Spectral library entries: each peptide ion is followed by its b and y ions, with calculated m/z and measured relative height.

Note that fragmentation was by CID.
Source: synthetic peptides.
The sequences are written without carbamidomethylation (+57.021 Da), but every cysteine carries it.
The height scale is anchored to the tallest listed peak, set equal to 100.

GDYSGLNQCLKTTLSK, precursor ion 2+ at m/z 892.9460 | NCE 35
Masse 336.1190 Int. 1 <b3>
Masse 347.2289 Int. 4 <y3>
Masse 423.1510 Int. 1 <b4>
Masse 448.2766 Int. 6 <y4>
Masse 480.1725 Int. 1 <b5>
Masse 539.7999 Int. 1 <y9^2>
Masse 549.3243 Int. 15 <y5>
Masse 593.2566 Int. 4 <b6>
Masse 596.8214 Int. 4 <y10^2>
Masse 618.7875 Int. 1 <b11^2>
Masse 653.3634 Int. 3 <y11^2>
Masse 669.3113 Int. 1 <b12^2>
Masse 677.4192 Int. 14 <y6>
Masse 681.8741 Int. 15 <y12^2>
Masse 707.2995 Int. 2 <b7>
Masse 719.8352 Int. 1 <b13^2>
Masse 725.3901 Int. 17 <y13^2>
Masse 776.3772 Int. 1 <b14^2>
Masse 790.5033 Int. 8 <y7>
Masse 806.9218 Int. 100 <y14^2>
Masse 819.8932 Int. 2 <b15^2>
Masse 835.3581 Int. 4 <b8>
Masse 864.4352 Int. 3 <y15^2>
Masse 950.5339 Int. 17 <y8>
Masse 995.3887 Int. 2 <b9>
Masse 1078.5925 Int. 12 <y9>
Masse 1108.4728 Int. 5 <b10>
Masse 1192.6354 Int. 30 <y10>
Masse 1236.5677 Int. 4 <b11>
Masse 1305.7195 Int. 4 <y11>
Masse 1337.6155 Int. 6 <b12>
Masse 1362.7410 Int. 9 <y12>
Masse 1438.6631 Int. 5 <b13>
Masse 1449.7729 Int. 2 <y13>
Masse 1551.7472 Int. 14 <b14>
Masse 1612.8363 Int. 1 <y14>
Masse 1638.7792 Int. 4 <b15>

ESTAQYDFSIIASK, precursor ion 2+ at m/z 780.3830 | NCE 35
Masse 217.0819 Int. 1 <b2>
Masse 234.1448 Int. 6 <y2>
Masse 305.1819 Int. 20 <y3>
Masse 318.1296 Int. 1 <b3>
Masse 383.2289 Int. 1 <y7^2>
Masse 389.1667 Int. 4 <b4>
Masse 418.2660 Int. 53 <y4>
Masse 517.2253 Int. 7 <b5>
Masse 522.2740 Int. 1 <y9^2>
Masse 531.3501 Int. 11 <y5>
Masse 586.3033 Int. 6 <y10^2>
Masse 618.3821 Int. 16 <y6>
Masse 621.8219 Int. 4 <y11^2>
Masse 672.3457 Int. 14 <y12^2>
Masse 680.2886 Int. 6 <b6>
Masse 715.8618 Int. 3 <y13^2>
Masse 765.4505 Int. 27 <y7>
Masse 795.3156 Int. 4 <b7>
Masse 880.4775 Int. 52 <y8>
Masse 942.3840 Int. 5 <b8>
Masse 1029.4160 Int. 6 <b9>
Masse 1043.5408 Int. 100 <y9>
Masse 1142.5000 Int. 21 <b10>
Masse 1171.5994 Int. 38 <y10>
Masse 1242.6365 Int. 10 <y11>
Masse 1255.5841 Int. 15 <b11>
Masse 1326.6212 Int. 11 <b12>
Masse 1343.6842 Int. 2 <y12>
Masse 1413.6532 Int. 4 <b13>
Masse 1430.7162 Int. 1 <y13>

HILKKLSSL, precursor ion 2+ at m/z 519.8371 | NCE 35
Masse 219.1339 Int. 5 <y2>
Masse 251.1503 Int. 45 <b2>
Masse 274.1761 Int. 1 <y5^2>
Masse 306.1660 Int. 1 <y3>
Masse 310.7158 Int. 2 <b5^2>
Masse 338.2236 Int. 1 <y6^2>
Masse 364.2343 Int. 5 <b3>
Masse 367.2578 Int. 3 <b6^2>
Masse 394.7657 Int. 2 <y7^2>
Masse 410.7738 Int. 13 <b7^2>
Masse 419.2500 Int. 6 <y4>
Masse 451.3077 Int. 20 <y8^2>
Masse 454.2898 Int. 38 <b8^2>
Masse 492.3293 Int. 10 <b4>
Masse 547.3450 Int. 9 <y5>
Masse 620.4243 Int. 4 <b5>
Masse 675.4399 Int. 15 <y6>
Masse 733.5083 Int. 5 <b6>
Masse 788.5240 Int. 100 <y7>
Masse 820.5403 Int. 7 <b7>
Masse 901.6081 Int. 9 <y8>
Masse 907.5724 Int. 2 <b8>

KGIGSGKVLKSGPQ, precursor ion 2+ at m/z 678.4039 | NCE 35
Masse 244.1292 Int. 20 <y2>
Masse 299.2078 Int. 4 <b3>
Masse 301.1506 Int. 8 <y3>
Masse 356.2292 Int. 5 <b4>
Masse 364.2267 Int. 1 <b8^2>
Masse 388.1827 Int. 11 <y4>
Masse 420.7687 Int. 1 <b9^2>
Masse 443.2613 Int. 6 <b5>
Masse 457.2769 Int. 2 <y9^2>
Masse 484.8162 Int. 8 <b10^2>
Masse 500.2827 Int. 8 <b6>
Masse 500.7929 Int. 8 <y10^2>
Masse 516.2776 Int. 26 <y5>
Masse 528.3322 Int. 2 <b11^2>
Masse 529.3036 Int. 9 <y11^2>
Masse 556.8430 Int. 6 <b12^2>
Masse 585.8457 Int. 20 <y12^2>
Masse 605.3693 Int. 37 <b13^2>
Masse 614.3564 Int. 100 <y13^2>
Masse 628.3777 Int. 20 <b7>
Masse 629.3617 Int. 33 <y6>
Masse 727.4461 Int. 15 <b8>
Masse 728.4301 Int. 27 <y7>
Masse 840.5302 Int. 40 <b9>
Masse 856.5251 Int. 8 <y8>
Masse 913.5466 Int. 17 <y9>
Masse 968.6251 Int. 44 <b10>
Masse 1000.5786 Int. 12 <y10>
Masse 1055.6571 Int. 11 <b11>
Masse 1057.6000 Int. 23 <y11>
Masse 1112.6786 Int. 22 <b12>
Masse 1170.6841 Int. 2 <y12>
Masse 1209.7313 Int. 4 <b13>
Masse 1227.7056 Int. 7 <y13>

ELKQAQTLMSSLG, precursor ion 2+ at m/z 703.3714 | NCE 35
Masse 243.1339 Int. 11 <b2>
Masse 276.1554 Int. 24 <y3>
Masse 363.1874 Int. 29 <y4>
Masse 371.2289 Int. 16 <b3>
Masse 400.2191 Int. 10 <b7^2>
Masse 494.2279 Int. 78 <y5>
Masse 499.2875 Int. 32 <b4>
Masse 522.2813 Int. 31 <b9^2>
Masse 565.7974 Int. 39 <b10^2>
Masse 570.3246 Int. 68 <b5>
Masse 582.3081 Int. 67 <y11^2>
Masse 607.3120 Int. 83 <y6>
Masse 665.8554 Int. 100 <b12^2>
Masse 698.3832 Int. 2 <b6>
Masse 708.3597 Int. 3 <y7>
Masse 799.4308 Int. 31 <b7>
Masse 836.4182 Int. 26 <y8>
Masse 907.4553 Int. 15 <y9>
Masse 912.5149 Int. 57 <b8>
Masse 1035.5139 Int. 19 <y10>
Masse 1043.5554 Int. 90 <b9>
Masse 1130.5874 Int. 19 <b10>
Masse 1163.6089 Int. 24 <y11>
Masse 1217.6195 Int. 15 <b11>

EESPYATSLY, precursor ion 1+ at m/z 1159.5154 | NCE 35
Masse 346.1245 Int. 1 <b3>
Masse 382.1973 Int. 1 <y3>
Masse 443.1772 Int. 1 <b4>
Masse 483.2449 Int. 1 <y4>
Masse 554.2820 Int. 3 <y5>
Masse 606.2406 Int. 4 <b5>
Masse 677.2777 Int. 12 <b6>
Masse 717.3454 Int. 1 <y6>
Masse 778.3254 Int. 23 <b7>
Masse 814.3981 Int. 40 <y7>
Masse 865.3574 Int. 17 <b8>
Masse 901.4302 Int. 19 <y8>
Masse 978.4415 Int. 100 <b9>
Masse 1030.4728 Int. 1 <y9>

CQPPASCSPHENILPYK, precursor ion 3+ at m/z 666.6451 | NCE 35
Masse 204.1181 Int. 1 <y3^2>
Masse 289.0965 Int. 7 <b2>
Masse 310.1761 Int. 1 <y2>
Masse 374.2236 Int. 1 <y6^2>
Masse 386.1493 Int. 1 <b3>
Masse 407.2289 Int. 2 <y3>
Masse 438.7449 Int. 1 <y7^2>
Masse 483.2020 Int. 1 <b4>
Masse 507.2744 Int. 1 <y8^2>
Masse 520.3130 Int. 1 <y4>
Masse 554.2391 Int. 1 <b5>
Masse 555.8007 Int. 1 <y9^2>
Masse 561.7264 Int. 1 <b10^2>
Masse 599.3168 Int. 1 <y10^2>
Masse 626.2477 Int. 1 <b11^2>
Masse 633.3970 Int. 1 <y5>
Masse 641.2712 Int. 1 <b6>
Masse 679.3321 Int. 1 <y11^2>
Masse 683.2692 Int. 1 <b12^2>
Masse 722.8481 Int. 1 <y12^2>
Masse 739.8112 Int. 1 <b13^2>
Masse 747.4399 Int. 1 <y6>
Masse 758.3666 Int. 1 <y13^2>
Masse 796.3532 Int. 1 <b14^2>
Masse 801.3018 Int. 1 <b7>
Masse 806.8931 Int. 6 <y14^2>
Masse 844.8796 Int. 1 <b15^2>
Masse 855.4194 Int. 100 <y15^2>
Masse 876.4825 Int. 1 <y7>
Masse 888.3339 Int. 1 <b8>
Masse 919.4487 Int. 1 <y16^2>
Masse 926.4113 Int. 1 <b16^2>
Masse 985.3866 Int. 1 <b9>
Masse 1013.5414 Int. 1 <y8>
Masse 1110.5942 Int. 1 <y9>
Masse 1197.6262 Int. 1 <y10>
Masse 1251.4882 Int. 1 <b11>
Masse 1444.6890 Int. 1 <y12>
Masse 1591.6992 Int. 1 <b14>